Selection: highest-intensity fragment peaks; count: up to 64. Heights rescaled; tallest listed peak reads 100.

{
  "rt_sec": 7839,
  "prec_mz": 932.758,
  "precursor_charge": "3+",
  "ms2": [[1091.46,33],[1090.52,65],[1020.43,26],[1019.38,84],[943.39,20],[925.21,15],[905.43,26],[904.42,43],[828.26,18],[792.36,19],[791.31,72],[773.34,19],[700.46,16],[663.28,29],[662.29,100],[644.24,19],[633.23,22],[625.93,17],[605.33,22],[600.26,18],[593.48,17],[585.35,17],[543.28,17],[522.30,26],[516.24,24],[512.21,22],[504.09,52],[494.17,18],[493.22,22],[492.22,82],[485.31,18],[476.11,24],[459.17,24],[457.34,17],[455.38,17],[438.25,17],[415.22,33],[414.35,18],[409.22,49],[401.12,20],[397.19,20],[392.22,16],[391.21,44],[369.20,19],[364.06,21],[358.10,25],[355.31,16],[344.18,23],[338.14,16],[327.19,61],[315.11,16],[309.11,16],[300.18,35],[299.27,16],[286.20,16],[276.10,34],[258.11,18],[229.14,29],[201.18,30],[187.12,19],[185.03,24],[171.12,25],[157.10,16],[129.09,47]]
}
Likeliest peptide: GVC(+47.98)TLEDLADQGIDDLADIEGLTDEK
ID confidence: toss-up
Fragment ions:
276.10,y2
391.21,y3
492.22,y4
605.33,y5
662.29,y6
791.31,y7
904.42,y8
1019.38,y9
1090.52,y10
157.10,b2
409.22,b4
522.30,b5
258.11,y2-H2O
773.34,y7-H2O
633.23,b6-H2O
129.09,a2 or y1-H2O
392.22,y3 M+1
493.22,y4 M+1
663.28,y6 M+1
792.36,y7 M+1
905.43,y8 M+1
1020.43,y9 M+1
1091.46,y10 M+1

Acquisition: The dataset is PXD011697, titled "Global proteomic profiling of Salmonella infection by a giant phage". Conditions of this sample: organism: Salmonella enterica serovar Typhimurium; material: cells; medium: M9CA medium with glucose. Peptides were generated by digestion with trypsin. Spectra were acquired on Orbitrap Fusion Lumos. The fragment scans are low resolution (about ±0.5 m/z).